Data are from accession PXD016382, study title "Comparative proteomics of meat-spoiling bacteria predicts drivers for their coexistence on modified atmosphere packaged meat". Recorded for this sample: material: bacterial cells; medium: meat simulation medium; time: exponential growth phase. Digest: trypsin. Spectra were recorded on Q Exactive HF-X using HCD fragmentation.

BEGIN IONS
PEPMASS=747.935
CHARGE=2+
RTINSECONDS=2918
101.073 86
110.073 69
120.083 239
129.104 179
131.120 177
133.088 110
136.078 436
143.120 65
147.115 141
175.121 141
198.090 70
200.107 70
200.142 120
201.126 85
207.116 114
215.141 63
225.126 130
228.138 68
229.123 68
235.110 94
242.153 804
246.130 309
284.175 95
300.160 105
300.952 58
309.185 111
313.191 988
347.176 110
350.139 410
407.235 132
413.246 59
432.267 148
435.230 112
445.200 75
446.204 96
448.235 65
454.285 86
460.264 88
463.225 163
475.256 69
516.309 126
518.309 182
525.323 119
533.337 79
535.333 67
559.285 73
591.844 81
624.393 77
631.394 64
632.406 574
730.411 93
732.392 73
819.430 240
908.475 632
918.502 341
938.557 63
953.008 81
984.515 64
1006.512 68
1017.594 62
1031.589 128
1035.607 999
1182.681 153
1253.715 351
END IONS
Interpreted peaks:
  147.115 y1 +K
  284.175 y2 +H
  454.285 y4 +GI
  525.323 y5 +A
  624.393 y6 +V
  938.557 y9 +SNI
  1035.607 y10 +P
  518.309 y10++
  1182.681 y11 +F
  591.844 y11++
  1253.715 y12 +A
  242.153 b2 +IQ
  313.191 b3 +A
  460.264 b4 +F
  129.104 y1-H2O
  1017.594 y10-H2O
  225.126 b2-NH3
  432.267 a4
  200.107 int. QA
  200.142 int. NI-CO
  228.138 int. NI
  347.176 int. QAF
  101.073 immonium Q
  110.073 immonium H
  120.083 immonium F
Rank 1: IQAFPSNIVAGIHK
Conf.: very high, 99%
PTMs: none; Formula: C69H111N19O18; Residues the ladder does not order: I1-Q2, S6-I8, G11-I12
Probable co-eluting peptide: YADLIVSTGVNVDK, charge 2, m/z 747.40; its peaks: b2 235.110, b3 350.139, b4 463.225, y4 475.256, y8 819.430, y9 918.502, y10 1031.589